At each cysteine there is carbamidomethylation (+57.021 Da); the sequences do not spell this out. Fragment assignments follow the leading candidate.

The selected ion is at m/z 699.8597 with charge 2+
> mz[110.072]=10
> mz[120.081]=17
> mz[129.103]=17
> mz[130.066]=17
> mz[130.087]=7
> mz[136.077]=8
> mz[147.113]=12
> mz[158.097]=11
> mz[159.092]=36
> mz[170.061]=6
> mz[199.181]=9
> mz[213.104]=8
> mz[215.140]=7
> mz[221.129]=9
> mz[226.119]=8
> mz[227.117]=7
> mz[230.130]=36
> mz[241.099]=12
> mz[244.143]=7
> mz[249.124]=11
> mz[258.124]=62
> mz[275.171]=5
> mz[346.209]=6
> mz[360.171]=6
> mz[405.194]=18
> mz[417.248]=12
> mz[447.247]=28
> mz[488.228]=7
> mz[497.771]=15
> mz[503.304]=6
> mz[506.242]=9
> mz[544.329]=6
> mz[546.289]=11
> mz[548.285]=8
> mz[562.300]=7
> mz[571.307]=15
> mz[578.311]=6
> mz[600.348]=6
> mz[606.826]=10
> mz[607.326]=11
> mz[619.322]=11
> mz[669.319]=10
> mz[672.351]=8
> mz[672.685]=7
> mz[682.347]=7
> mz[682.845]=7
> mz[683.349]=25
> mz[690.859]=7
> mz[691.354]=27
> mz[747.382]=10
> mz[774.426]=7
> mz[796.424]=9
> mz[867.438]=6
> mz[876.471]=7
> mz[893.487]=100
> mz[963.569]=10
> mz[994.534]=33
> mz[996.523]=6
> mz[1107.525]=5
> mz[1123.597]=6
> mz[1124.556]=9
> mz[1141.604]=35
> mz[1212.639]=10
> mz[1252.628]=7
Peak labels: 147.113 is y_1, 275.171 is y_2, 346.209 is y_3, 417.248 is y_4, 546.289 is y_5, 683.349 is y_6, 893.487 is y_8, 447.247 is y_8(2+), 994.534 is y_9, 497.771 is y_9(2+), 1141.604 is y_10, 571.307 is y_10(2+), 1212.639 is y_11, 606.826 is y_11(2+), 258.124 is b_2, 405.194 is b_3, 506.242 is b_4, 1124.556 is b_10, 129.103 is y_1-18, 130.087 is y_1-17, 1123.597 is y_10-18, 562.300 is y_10-18(2+), 488.228 is b_4-18, 230.130 is a_2, 690.859 is precursor-18(2+), 691.354 is precursor-17(2+), 221.129 is int. FT-28, 249.124 is int. FT, 548.285 is int. PLHEA, 619.322 is int. PLHEAA, 110.072 is imm H, 120.081 is imm F, 159.092 is imm W, 607.326 is y_11(2+)+i
Proposed sequence: WAFTPLHEAAQK
ID confidence: fairly high
PTMs: none; Formula: C66H95N17O17; Theoretical neutral mass: 1397.7092 Da; Explained intensity: 73%; Order taken from the database: P5-L6

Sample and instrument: Sample species: Homo sapiens. For digestion, trypsin was used. MS/MS fragmentation: HCD.